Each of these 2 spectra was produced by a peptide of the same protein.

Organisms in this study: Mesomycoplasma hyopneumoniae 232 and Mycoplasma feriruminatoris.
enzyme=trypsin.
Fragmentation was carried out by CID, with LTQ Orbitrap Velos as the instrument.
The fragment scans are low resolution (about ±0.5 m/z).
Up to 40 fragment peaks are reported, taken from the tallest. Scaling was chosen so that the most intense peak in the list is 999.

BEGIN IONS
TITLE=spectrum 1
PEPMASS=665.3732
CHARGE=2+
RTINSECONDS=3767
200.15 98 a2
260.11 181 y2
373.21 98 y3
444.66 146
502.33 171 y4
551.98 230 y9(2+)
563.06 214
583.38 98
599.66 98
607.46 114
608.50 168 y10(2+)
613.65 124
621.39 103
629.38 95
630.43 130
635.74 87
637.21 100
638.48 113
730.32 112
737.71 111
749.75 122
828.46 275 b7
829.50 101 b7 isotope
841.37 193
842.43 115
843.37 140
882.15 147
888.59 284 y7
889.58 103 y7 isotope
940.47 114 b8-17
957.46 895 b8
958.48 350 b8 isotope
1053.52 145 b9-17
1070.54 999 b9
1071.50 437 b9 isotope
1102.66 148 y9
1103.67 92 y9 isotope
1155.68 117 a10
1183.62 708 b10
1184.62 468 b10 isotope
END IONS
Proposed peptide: NIVDRTEEIIK
Posterior probability: 99%
Other possibilities: none

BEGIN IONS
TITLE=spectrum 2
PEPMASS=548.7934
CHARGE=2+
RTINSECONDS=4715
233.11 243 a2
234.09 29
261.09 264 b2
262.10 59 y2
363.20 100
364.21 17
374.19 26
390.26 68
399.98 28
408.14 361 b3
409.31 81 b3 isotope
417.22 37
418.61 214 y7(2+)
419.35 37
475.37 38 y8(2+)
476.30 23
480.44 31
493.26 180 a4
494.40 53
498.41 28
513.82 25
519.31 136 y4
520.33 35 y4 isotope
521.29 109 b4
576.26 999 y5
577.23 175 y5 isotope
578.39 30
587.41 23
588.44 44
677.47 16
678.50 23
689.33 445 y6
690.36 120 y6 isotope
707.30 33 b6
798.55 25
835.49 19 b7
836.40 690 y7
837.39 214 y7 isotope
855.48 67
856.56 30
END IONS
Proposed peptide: FLFLGEQSR
Posterior probability: 99%
Other possibilities: none

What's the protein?
Lipoprotein (mhp336, Q600W8, Mesomycoplasma hyopneumoniae).

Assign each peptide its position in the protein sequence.
FLFLGEQSR (89-97), NIVDRTEEIIK (109-119).

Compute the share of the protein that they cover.
20 of 490 residues covered (4%).